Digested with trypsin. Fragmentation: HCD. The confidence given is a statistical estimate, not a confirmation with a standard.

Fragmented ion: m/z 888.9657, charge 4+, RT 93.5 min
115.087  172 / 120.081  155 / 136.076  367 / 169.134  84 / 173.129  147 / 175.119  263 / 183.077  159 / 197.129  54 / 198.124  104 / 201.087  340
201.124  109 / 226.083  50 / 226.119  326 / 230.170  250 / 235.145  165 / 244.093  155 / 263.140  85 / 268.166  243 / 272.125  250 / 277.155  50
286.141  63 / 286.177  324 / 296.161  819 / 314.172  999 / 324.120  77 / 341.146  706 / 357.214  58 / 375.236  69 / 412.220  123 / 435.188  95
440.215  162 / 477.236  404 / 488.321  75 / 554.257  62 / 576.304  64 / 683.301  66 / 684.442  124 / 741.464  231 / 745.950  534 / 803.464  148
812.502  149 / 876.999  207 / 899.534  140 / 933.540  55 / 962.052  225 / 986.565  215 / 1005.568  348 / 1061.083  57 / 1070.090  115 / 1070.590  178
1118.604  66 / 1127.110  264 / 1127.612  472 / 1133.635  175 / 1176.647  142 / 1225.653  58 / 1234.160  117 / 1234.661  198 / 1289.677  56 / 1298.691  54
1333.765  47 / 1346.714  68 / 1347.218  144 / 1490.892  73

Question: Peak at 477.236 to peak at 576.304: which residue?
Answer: Observed 99.068, residue mass 99.068, matched to valine (V).

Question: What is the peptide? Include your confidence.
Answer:
#1 (ac)-ASLYVGDLPQDVNESGLFDK(tmt)FSSAGPVLSIR [99%]

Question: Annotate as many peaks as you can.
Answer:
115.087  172 [unknown] / 120.081  155 [imm. F] / 136.076  367 [imm. Y] / 169.134  84 [int. PV-CO] / 173.129  147 [int. SL-CO] / 175.119  263 [y1+] / 183.077  159 [b2-H2O+] / 197.129  54 [int. PV] / 198.124  104 [int. PQ-CO] / 201.087  340 [b2+]
201.124  109 [int. SL] / 226.083  50 [unknown] / 226.119  326 [int. PQ] / 230.170  250 [tag ion] / 235.145  165 [int. YV-CO] / 244.093  155 [int. QD] / 263.140  85 [int. YV] / 268.166  243 [unknown] / 272.125  250 [int. VGD] / 277.155  50 [int. LY]
286.141  63 [int. GDL] / 286.177  324 [a3+] / 296.161  819 [b3-H2O+] / 314.172  999 [b3+] / 324.120  77 [unknown] / 341.146  706 [int. PQD] / 357.214  58 [unknown] / 375.236  69 [y3+] / 412.220  123 [unknown] / 435.188  95 [int. YVGD]
440.215  162 [int. PQDV] / 477.236  404 [b4+] / 488.321  75 [y4+] / 554.257  62 [int. PQDVN] / 576.304  64 [b5+] / 683.301  66 [int. PQDVNE] / 684.442  124 [y6+] / 741.464  231 [y7+] / 745.950  534 [y12++] / 803.464  148 [y13++]
812.502  149 [y8+] / 876.999  207 [y14++] / 899.534  140 [y9+] / 933.540  55 [y15++] / 962.052  225 [y16++] / 986.565  215 [y10+] / 1005.568  348 [y17++] / 1061.083  57 [y18-H2O++] / 1070.090  115 [y18++] / 1070.590  178 [y18++ isotope]
1118.604  66 [y19-NH3++] / 1127.110  264 [y19++] / 1127.612  472 [y19++ isotope] / 1133.635  175 [y11+] / 1176.647  142 [y20++] / 1225.653  58 [y21-NH3++] / 1234.160  117 [y21++] / 1234.661  198 [y21++ isotope] / 1289.677  56 [y22-NH3++] / 1298.691  54 [unknown]
1333.765  47 [unknown] / 1346.714  68 [y23++] / 1347.218  144 [y23++ isotope] / 1490.892  73 [y12+]

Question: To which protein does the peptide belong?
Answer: Polyadenylate-binding protein (pAbp, P21187), residues 2 to 32.

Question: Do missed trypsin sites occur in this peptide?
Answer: After K20; 1 in total.

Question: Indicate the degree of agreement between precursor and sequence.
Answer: From the calculated m/z, 888.9660, an error of -0.4 ppm follows.

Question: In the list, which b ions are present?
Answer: b2, b3, b4 and b5.